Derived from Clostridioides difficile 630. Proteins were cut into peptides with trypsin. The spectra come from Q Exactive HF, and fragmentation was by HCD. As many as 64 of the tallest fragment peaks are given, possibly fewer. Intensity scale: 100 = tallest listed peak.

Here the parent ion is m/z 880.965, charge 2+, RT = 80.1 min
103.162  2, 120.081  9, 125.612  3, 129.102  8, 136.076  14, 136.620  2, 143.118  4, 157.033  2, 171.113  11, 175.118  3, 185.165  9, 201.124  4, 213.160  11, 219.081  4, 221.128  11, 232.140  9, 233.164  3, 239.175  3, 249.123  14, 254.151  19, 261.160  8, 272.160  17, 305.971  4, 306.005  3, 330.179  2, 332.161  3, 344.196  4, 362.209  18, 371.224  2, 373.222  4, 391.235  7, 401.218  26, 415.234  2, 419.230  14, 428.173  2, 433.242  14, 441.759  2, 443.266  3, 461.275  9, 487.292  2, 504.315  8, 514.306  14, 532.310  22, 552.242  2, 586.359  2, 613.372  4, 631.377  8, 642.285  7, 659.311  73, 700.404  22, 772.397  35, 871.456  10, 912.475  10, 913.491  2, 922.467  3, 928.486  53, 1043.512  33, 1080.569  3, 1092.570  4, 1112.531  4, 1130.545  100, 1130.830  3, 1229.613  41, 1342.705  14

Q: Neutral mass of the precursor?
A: With 1.00728 as the proton mass, (m/z − 1.00728) × 2 = 1759.915 Da.

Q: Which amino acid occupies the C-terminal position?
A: R = arginine.

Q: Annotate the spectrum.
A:
120.081: immonium F
143.118: a2
171.113: b2
175.118: y1
185.165: int. LV-CO
201.124: int. VT
213.160: int. LV
221.128: int. TF-CO
232.140: y2
233.164: int. FL-CO
249.123: int. TF
254.151: b3-H2O
261.160: int. FL
272.160: b3
344.196: int. TFL-H2O
362.209: int. TFL
391.235: a4
401.218: b4-H2O
419.230: b4
461.275: int. VTFL
504.315: a5
514.306: b5-H2O
532.310: b5
613.372: b6-H2O
631.377: b6
642.285: y6-NH3
659.311: y6
700.404: b7-H2O
772.397: y7
871.456: y8
928.486: y9
1043.512: y10
1112.531: y11-H2O
1130.545: y11
1229.613: y12
1342.705: y13

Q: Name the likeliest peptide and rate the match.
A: AVTFLVSDGVLPSNEGR
How sure: almost certain

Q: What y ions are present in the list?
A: y1, y2, y6, y7, y8, y9, y10, y11, y12 and y13.

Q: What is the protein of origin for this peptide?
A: Alanine--tRNA ligase (alaS, Q18BE7), residues 282 to 298.